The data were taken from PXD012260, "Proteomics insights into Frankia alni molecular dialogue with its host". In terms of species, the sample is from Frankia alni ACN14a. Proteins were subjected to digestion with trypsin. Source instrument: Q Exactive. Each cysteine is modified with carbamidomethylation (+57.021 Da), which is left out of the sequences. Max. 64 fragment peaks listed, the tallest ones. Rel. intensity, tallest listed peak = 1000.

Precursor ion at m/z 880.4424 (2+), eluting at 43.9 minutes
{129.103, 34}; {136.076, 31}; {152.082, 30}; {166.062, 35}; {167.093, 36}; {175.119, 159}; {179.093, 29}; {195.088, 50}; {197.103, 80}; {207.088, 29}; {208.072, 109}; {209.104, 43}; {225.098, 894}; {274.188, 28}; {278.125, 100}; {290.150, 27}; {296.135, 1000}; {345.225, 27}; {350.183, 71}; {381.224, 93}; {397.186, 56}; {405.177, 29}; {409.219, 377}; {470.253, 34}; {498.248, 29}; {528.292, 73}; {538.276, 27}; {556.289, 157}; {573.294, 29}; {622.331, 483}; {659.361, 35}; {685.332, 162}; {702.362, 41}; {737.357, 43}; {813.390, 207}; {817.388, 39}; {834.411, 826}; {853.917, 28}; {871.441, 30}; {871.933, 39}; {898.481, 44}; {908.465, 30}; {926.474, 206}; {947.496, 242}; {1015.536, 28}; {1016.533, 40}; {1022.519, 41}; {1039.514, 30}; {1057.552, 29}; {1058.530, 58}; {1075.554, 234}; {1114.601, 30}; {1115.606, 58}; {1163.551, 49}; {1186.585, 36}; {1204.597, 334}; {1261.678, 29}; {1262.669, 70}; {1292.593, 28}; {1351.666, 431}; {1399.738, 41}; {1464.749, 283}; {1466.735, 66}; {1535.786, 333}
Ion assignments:
y1 +R 175.119
y2 +V 274.188
y3 +A 345.225
y6 +GGY 622.331
y7 +D 737.357
y8 +P 834.411
y9 +L 947.496
y10 +Q 1075.554
y10++ 538.276
y11 +E 1204.597
y12 +F 1351.666
y13 +L 1464.749
y14 +A 1535.786
b2 +SH 225.098
b3 +A 296.135
b4 +L 409.219
b5 +F 556.289
b6 +E 685.332
b7 +Q 813.390
b8 +L 926.474
y8-NH3 817.388
y10-H2O 1057.552
y10-NH3 1058.530
y11-H2O 1186.585
b2-H2O 207.088
b3-H2O 278.125
b8-H2O 908.465
a2 197.103
a4 381.224
a5 528.292
a8 898.481
precursor-H2O++ 871.441
precursor-NH3++ 871.933
int. HA 209.104
int. FEQ 405.177
Imm-Y 136.076
Best hit: SHALFEQLPDGGYAVR
Chance of being right: 0.99
Molecular formula: C79H118N22O24
Cleavages seen: 12 of 15
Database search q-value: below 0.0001
Protein's organism: Frankia alni
Neutral mass: 1758.870 Da